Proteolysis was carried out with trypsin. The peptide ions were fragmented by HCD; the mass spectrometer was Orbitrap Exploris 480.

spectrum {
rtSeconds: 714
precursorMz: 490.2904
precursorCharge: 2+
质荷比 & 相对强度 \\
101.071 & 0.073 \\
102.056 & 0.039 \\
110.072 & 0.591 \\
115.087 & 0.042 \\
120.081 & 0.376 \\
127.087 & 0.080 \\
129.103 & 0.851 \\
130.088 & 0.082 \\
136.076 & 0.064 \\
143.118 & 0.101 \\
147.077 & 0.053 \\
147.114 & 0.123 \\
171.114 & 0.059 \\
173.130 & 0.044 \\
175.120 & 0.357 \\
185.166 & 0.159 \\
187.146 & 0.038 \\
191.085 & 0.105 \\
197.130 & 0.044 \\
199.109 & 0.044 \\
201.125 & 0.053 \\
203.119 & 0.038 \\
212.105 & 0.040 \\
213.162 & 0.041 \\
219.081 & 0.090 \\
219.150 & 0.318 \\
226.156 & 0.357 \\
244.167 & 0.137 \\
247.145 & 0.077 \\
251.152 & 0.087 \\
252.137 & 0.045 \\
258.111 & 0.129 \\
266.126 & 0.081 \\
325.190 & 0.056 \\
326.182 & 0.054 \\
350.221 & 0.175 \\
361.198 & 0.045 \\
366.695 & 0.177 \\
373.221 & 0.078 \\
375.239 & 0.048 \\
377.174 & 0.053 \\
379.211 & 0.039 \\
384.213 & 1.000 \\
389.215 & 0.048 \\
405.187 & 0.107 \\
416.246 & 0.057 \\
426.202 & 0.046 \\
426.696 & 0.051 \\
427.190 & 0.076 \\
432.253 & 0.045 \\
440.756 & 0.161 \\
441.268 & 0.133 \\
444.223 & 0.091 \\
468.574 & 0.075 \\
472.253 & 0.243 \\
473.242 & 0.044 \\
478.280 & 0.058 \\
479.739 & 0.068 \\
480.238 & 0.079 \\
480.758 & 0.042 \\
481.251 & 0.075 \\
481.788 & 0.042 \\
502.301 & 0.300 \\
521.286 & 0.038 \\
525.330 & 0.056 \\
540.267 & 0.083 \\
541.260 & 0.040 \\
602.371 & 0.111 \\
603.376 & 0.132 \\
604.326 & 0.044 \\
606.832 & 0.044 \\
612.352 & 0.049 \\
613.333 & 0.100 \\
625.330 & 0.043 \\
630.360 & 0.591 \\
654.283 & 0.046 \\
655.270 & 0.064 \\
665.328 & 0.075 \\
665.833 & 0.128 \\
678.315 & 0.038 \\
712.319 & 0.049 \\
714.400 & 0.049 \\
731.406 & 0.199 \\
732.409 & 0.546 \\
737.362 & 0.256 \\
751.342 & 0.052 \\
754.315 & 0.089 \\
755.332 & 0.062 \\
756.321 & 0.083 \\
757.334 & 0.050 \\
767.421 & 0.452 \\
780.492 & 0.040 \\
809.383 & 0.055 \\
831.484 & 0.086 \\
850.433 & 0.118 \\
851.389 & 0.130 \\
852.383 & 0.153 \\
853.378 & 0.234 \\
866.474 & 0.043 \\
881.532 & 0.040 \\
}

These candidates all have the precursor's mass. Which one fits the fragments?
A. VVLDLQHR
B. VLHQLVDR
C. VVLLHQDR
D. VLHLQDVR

VLHQLVDR, choice B.

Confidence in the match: 99%
Explained peaks: y1 = 175.120, y3 = 389.215, y4 = 502.301, y5 = 630.360, y6 = 767.421, y6 2+ = 384.213, y7 2+ = 440.756, b2 = 213.162, b3 = 350.221, b4 = 478.280, y5-H2O = 612.352, y5-NH3 = 613.333, a2 = 185.166, int. LHQ = 379.211, imm(Q) = 101.071, imm(H) = 110.072